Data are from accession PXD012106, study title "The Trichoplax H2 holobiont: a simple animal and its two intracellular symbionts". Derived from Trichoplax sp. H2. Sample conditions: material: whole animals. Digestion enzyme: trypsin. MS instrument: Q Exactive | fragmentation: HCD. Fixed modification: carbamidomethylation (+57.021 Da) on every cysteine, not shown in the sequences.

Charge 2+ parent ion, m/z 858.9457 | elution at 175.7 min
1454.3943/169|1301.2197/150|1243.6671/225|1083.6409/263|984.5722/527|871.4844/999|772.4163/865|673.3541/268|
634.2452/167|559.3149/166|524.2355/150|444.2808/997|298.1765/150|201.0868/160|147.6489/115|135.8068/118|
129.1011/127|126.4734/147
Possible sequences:
1. VSGTECVIVVNDPTVK: confident
Formula: C73H125N19O26S | Precursor mass error: +0.3 ppm | Cleavages seen: 8 of 15 | Order not shown by the fragments: V1-E5, P13-K16
Annotated peaks: y1-H2O+ at 129.10, PTV internal at 298.18, y4+ at 444.28, y5+ at 559.31, b6+ at 634.25, y6+ at 673.35, y7+ at 772.42, y8+ at 871.48, y9+ at 984.57, y10+ at 1083.64, y11+ at 1243.67